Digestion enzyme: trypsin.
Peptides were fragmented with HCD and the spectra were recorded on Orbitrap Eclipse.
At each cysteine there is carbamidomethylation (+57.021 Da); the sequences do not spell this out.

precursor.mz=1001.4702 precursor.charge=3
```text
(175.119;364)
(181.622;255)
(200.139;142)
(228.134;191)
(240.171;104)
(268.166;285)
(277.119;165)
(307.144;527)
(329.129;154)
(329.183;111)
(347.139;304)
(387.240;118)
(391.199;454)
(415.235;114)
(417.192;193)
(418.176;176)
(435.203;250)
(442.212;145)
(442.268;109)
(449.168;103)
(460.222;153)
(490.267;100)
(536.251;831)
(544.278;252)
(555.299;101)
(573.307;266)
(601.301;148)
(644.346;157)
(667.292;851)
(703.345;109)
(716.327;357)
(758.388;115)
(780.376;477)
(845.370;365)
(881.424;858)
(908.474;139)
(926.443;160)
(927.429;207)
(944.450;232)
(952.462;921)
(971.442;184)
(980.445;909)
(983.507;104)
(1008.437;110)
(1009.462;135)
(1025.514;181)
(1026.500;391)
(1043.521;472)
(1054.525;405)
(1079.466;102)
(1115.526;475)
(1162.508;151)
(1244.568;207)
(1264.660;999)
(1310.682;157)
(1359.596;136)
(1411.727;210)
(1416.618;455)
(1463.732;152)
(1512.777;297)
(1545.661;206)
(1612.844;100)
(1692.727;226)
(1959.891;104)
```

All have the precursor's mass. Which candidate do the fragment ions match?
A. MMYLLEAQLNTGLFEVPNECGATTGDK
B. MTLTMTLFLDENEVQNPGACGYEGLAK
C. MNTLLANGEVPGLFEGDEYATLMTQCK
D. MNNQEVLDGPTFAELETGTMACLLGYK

C

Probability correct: 0.99
Peak identities: {"int PGL": 268.17, "int FE": 277.12, "y2+": 307.14, "b3-H2O+": 329.13, "int NTL": 329.18, "b3+": 347.14, "int PGLF": 415.24, "y3-H2O+": 417.19, "y3-NH3+": 418.18, "y3+": 435.20, "b4-H2O+": 442.21, "int NTLL": 442.27, "int FEGD": 449.17, "b4+": 460.22, "y4+": 536.25, "int PGLFE": 544.28, "b5-H2O+": 555.30, "b5+": 573.31, "b6+": 644.35, "y5+": 667.29, "b7+": 758.39, "y6+": 780.38, "y7+": 881.42, "b9-H2O+": 926.44, "b9-NH3+": 927.43, "b9+": 944.45, "y8+": 952.46, "y17-H2O++": 971.44, "y17++": 980.45, "b10-H2O+": 1025.51, "b10-NH3+": 1026.50, "b10+": 1043.52, "y9+": 1115.53, "y10+": 1244.57, "b13+": 1310.68, "y11+": 1359.60, "y12+": 1416.62, "y13+": 1545.66, "y14+": 1692.73, "y17+": 1959.89}
Likely co-fragmented peptide: NLYVTFPIPDLQQYYK (2+), giving b2+ 228.13, b3+ 391.20, b4+ 490.27, y4+ 601.30, y8+ 1054.53, y10+ 1264.66, y11+ 1411.73, y12+ 1512.78